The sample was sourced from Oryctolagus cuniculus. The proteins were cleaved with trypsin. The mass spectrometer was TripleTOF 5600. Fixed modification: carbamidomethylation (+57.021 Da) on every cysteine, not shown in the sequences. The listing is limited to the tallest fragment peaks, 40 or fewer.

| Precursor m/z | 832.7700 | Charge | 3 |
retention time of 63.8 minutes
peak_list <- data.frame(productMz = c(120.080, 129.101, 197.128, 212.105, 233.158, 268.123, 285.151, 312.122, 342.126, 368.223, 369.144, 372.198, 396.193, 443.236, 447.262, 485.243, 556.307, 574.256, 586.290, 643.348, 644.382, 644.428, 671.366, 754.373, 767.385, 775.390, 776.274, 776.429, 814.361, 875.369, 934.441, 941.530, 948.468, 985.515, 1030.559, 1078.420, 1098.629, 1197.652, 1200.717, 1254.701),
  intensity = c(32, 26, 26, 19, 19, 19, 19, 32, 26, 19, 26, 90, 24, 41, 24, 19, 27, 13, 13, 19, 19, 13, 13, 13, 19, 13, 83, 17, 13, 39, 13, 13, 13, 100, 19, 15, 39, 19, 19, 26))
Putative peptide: (pyro)-QLFALSAAAEEQGVLPEDLSGVIR
Confidence: good
Mods: cyclisation to pyroglutamate on the N-terminus
Formula: C111H178N28O37
Calculated monoisotopic mass: 2495.2908 Da
Cleavages seen: 8 of 23
Protein's organism: Oryctolagus cuniculus
Assignments:
m/z 644.428: y(6)
m/z 1098.629: y(10)
m/z 1254.701: y(12)
m/z 372.198: b(3)
m/z 443.236: b(4)
m/z 556.307: b(5)
m/z 643.348: b(6)
m/z 985.515: b(10)
m/z 197.128: a(2)
m/z 120.080: imm F